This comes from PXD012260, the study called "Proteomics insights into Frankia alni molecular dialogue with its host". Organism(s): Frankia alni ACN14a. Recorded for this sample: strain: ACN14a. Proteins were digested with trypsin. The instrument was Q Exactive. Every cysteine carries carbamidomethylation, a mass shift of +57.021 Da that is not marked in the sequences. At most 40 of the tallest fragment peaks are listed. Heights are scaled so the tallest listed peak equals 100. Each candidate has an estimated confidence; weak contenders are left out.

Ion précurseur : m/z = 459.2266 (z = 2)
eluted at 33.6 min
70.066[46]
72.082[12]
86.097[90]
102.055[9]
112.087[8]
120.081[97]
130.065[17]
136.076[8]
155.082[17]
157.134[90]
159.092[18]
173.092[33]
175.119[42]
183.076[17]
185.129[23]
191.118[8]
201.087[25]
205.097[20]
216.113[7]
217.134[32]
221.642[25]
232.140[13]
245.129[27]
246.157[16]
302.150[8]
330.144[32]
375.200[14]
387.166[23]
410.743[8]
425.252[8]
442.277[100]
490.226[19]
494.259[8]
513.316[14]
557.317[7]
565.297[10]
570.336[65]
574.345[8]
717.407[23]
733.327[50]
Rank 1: ALGWDEAR
Estimated confidence: secure, 99%
Other candidates: none found
Modified residues: none | Calculated monoisotopic mass: 916.4403 Da | Precursor mass error: -1.8 ppm | Matched intensity: 38% | Backbone bonds with an ion: 5 of 7 | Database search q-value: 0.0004 | Organism: Frankia alni | Order not shown by the fragments: A1-L2, G3-W4
Peak identities:
70.066[46] (unassigned)
72.082[12] (unassigned)
86.097[90] (immonium L/I)
102.055[9] (immonium E)
112.087[8] (immonium R-NH3)
120.081[97] (unassigned)
130.065[17] (unassigned)
136.076[8] (unassigned)
155.082[17] (unassigned)
157.134[90] (a2)
159.092[18] (immonium W)
173.092[33] (unassigned)
175.119[42] (y1)
183.076[17] (unassigned)
185.129[23] (b2)
191.118[8] (unassigned)
201.087[25] (unassigned)
205.097[20] (unassigned)
216.113[7] (unassigned)
217.134[32] (unassigned)
221.642[25] (unassigned)
232.140[13] (unassigned)
245.129[27] (unassigned)
246.157[16] (y2)
302.150[8] (unassigned)
330.144[32] (y5-NH3²⁺)
375.200[14] (y3)
387.166[23] (unassigned)
410.743[8] (unassigned)
425.252[8] (unassigned)
442.277[100] (unassigned)
490.226[19] (y4)
494.259[8] (unassigned)
513.316[14] (unassigned)
557.317[7] (unassigned)
565.297[10] (unassigned)
570.336[65] (unassigned)
574.345[8] (unassigned)
717.407[23] (unassigned)
733.327[50] (y6)
Another precursor seems to contribute: EAFGAPIGR/2 at m/z 459.25, with b2 201.087, y2 232.140, y4 442.277, y5 513.316, y6 570.336, y7 717.407